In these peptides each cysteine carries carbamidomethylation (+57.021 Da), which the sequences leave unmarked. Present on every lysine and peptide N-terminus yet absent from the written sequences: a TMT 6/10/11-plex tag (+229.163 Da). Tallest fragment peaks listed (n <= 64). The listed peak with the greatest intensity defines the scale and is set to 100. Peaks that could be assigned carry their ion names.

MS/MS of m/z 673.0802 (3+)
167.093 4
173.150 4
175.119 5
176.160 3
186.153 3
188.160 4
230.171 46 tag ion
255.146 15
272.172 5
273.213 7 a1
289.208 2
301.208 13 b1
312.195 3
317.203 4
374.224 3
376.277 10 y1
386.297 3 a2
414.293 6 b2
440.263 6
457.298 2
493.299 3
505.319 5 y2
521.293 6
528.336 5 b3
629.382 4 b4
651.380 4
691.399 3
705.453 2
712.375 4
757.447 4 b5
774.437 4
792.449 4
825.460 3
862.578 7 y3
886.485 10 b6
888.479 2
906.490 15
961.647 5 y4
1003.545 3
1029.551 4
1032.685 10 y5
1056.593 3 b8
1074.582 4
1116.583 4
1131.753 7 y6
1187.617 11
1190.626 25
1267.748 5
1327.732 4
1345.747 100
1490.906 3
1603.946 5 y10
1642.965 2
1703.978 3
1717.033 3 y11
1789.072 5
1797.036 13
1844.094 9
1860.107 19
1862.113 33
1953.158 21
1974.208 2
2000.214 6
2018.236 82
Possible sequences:
1. AINTQEVAVKEK [0.99]
Chemical formula: C81[13C]12H160N19[15N]3O26
Monoisotopic mass: 2016.2188 Da
Backbone bonds with an ion: 11 of 11
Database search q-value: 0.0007
Protein: Huntingtin-interacting protein 1 (HIP1, O00291)
Residues: 47-58
Precursor neutral mass: 2016.219 Da

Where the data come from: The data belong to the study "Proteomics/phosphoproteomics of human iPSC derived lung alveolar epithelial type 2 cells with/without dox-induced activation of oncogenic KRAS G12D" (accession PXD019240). Sample organism: Homo sapiens. Sample details: strain: iPSC line with NKX2-1 GFP and SFTPC tdTomato reporters; material: iPSC-derived alveolar epithelial type 2 cells; genotype: doxycycline-inducible KRAS G12D in AAVS1; extract: whole proteome; tmt mix: doxycycline vs vehicle. The enzyme used for digestion was trypsin. Spectra from Q Exactive HF-X. These are deconvoluted peaks, so an ion of higher charge, the precursor included, can appear at its 1+ m/z.